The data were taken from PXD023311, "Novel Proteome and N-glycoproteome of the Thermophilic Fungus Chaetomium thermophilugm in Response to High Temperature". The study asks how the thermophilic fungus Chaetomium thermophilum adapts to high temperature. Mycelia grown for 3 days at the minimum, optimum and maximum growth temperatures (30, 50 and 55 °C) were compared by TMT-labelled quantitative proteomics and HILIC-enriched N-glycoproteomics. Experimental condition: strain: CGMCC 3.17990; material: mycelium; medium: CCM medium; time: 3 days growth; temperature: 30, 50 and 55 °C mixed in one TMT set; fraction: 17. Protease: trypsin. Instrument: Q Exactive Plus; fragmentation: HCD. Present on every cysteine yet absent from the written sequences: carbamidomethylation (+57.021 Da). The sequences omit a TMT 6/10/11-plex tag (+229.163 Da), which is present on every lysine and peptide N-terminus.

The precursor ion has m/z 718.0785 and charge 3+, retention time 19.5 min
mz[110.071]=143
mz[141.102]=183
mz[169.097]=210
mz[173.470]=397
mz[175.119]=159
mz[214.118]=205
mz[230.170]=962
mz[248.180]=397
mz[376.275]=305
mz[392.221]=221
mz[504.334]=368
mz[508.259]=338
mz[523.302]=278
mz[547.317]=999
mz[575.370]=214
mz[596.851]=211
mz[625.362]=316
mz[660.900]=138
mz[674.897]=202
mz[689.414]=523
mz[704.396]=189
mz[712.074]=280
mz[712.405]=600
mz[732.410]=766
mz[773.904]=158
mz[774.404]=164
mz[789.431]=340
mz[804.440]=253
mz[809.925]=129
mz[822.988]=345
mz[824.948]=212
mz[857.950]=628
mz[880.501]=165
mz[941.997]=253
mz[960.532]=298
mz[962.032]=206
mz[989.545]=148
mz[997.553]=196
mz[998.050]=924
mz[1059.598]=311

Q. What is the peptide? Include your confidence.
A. YDIKDVGVDNAGAK, almost certain

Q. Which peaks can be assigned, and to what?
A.
230.170	tag ion
376.275	y1
504.334	y3
508.259	b2
547.317	b5^2
575.370	y4
596.851	b6^2
625.362	b7^2
674.897	b8^2
689.414	y5
712.074	parent-H2O^3
712.405	parent-NH3^3
732.410	b9^2
789.431	b10^2
804.440	y6
822.988	y12^2
824.948	b11^2
880.501	y13^2
960.532	y8
1059.598	y9

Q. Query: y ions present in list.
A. y1, y3, y4, y5, y6, y8, y9, y12 and y13.

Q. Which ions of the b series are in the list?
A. b2, b5, b6, b7, b8, b9, b10 and b11.

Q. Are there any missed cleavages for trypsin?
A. The sequence shows 1: after K4.